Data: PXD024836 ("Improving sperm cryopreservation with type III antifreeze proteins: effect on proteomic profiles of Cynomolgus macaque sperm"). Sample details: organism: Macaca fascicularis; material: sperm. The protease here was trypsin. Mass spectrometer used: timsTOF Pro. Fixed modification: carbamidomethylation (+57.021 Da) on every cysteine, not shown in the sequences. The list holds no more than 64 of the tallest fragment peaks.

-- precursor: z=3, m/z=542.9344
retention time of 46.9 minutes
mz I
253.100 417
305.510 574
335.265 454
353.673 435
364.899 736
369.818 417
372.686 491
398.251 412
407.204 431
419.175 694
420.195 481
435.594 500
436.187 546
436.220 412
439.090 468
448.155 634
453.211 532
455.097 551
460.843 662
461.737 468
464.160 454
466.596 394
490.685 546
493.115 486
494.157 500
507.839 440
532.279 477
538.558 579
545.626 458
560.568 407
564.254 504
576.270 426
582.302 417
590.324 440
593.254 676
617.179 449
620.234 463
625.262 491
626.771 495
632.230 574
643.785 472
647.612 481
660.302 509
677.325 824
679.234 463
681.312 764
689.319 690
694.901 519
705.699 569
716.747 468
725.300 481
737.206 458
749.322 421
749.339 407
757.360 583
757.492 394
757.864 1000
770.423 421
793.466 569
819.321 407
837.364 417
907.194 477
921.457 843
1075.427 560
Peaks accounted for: {"564.25": "y4", "921.46": "y7", "757.36": "y12 2+", "353.67": "b6 2+", "532.28": "b9 2+", "660.30": "y5-NH3", "689.32": "b6-NH3", "757.86": "y12 2+ iso1"}
Top candidate: LPETHQMLLQTCR (25%)
Neutral mass: 1625.781 Da